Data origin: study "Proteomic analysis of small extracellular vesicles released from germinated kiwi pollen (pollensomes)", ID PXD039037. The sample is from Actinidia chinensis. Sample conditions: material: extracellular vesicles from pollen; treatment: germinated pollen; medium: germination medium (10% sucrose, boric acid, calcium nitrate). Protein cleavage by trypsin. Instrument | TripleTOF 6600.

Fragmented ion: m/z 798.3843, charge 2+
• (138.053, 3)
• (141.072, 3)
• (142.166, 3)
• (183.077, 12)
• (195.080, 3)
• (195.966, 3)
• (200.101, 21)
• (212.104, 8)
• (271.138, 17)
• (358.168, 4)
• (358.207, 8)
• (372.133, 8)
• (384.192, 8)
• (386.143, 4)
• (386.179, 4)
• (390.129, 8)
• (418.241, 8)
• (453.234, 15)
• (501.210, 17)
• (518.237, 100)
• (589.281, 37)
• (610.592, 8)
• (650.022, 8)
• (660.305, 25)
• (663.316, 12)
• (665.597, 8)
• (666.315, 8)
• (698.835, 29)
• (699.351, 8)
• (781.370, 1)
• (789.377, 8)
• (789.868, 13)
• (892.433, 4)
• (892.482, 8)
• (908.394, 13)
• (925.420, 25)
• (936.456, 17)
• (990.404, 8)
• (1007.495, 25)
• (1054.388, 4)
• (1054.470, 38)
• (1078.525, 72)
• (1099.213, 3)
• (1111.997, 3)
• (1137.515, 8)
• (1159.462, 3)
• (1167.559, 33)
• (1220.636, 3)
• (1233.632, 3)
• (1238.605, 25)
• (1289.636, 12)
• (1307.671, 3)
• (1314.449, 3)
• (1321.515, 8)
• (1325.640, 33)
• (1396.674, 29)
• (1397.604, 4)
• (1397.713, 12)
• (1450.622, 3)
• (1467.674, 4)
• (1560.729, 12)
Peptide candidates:
#1 AQASALEQHAAPNC[+57.0215]K 0.99
Theoretical neutral mass: 1594.7522 Da
Taxon: Actinidia chinensis
Peaks accounted for:
518.237: y4
1078.525: b11
1054.470: y9
589.281: y5
1167.559: y10
1325.640: y12
1396.674: y13
698.835: y13++
1007.495: b10
660.305: y6
925.420: y8
1238.605: y11
200.101: b2
271.138: b3
501.210: y4-NH3
936.456: b9
908.394: y8-NH3
789.868: precursor-NH3++
183.077: b2-NH3
663.316: y12++
1289.636: b13
212.104: int PN
372.133: int PNC[+57.0215]
789.377: precursor-H2O++
358.168: b4
781.370: b8-H2O